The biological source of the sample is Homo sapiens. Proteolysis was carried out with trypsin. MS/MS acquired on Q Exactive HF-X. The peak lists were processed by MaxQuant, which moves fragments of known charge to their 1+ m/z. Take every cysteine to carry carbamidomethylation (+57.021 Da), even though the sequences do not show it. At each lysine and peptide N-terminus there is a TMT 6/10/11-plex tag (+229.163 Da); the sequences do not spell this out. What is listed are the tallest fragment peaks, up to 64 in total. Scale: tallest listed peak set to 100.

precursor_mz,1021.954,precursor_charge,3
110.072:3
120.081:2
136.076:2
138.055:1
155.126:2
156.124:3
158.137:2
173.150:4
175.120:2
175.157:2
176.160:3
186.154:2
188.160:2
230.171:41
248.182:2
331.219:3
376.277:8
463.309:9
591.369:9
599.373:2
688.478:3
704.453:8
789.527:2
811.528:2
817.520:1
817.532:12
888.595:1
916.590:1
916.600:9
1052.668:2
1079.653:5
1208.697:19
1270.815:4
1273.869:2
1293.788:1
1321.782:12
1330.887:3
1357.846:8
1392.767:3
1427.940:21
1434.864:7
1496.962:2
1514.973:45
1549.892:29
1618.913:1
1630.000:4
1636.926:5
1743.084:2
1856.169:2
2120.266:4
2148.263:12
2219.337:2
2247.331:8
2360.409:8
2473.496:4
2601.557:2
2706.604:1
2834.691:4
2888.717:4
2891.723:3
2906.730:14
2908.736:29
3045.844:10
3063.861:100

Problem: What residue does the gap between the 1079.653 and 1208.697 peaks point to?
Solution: Subtraction gives 129.044, which matches the residue mass of glutamate (E) (129.043).

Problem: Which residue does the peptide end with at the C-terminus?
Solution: Lysine, K.

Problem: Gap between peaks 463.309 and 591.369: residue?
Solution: A gap of 128.060 fits glutamine (Q), residue mass 128.059.

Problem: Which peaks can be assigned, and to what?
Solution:
mz,ion
376.277,y1 +K
463.309,y2 +S
591.369,y3 +Q
704.453,y4 +L
817.532,y5 +L
916.600,y6 +V
1273.869,y7 +K
1330.887,y8 +G
1427.940,y9 +P
1514.973,y10 +S
1630.000,y11 +D
1743.084,y12 +L
1856.169,y13 +L
331.219,b1 +T
688.478,b2 +K
817.520,b3 +E
916.590,b4 +V
1079.653,b5 +Y
1208.697,b6 +E
1321.782,b7 +L
1434.864,b8 +L
1549.892,b9 +D
1636.926,b10 +S
2148.263,b13 +PGK
2247.331,b14 +V
2360.409,b15 +L
2473.496,b16 +L
2601.557,b17 +Q
1496.962,y10-H2O
1618.913,b10-H2O
789.527,a3
888.595,a4
1293.788,a7
2120.266,a13
2219.337,a14
3063.861,precursor
599.373,SPGK internal
136.076,immonium Y
230.171,intact tag

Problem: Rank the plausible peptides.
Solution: TKEVYELLDSPGKVLLQSK
Estimated probability: 99%

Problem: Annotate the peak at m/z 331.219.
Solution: It is b1 at m/z 331.219: the first residue (T), charge 1+.

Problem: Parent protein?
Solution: Bifunctional phosphoribosylaminoimidazole carboxylase/phosphoribosylaminoimidazole succinocarboxamide synthetase (PAICS, P22234), residues 18 to 36.

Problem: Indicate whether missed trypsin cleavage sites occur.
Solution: n = 2; after K2 and K13.

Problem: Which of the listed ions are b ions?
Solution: b1, b2, b3, b4, b5, b6, b7, b8, b9, b10, b13, b14, b15, b16 and b17.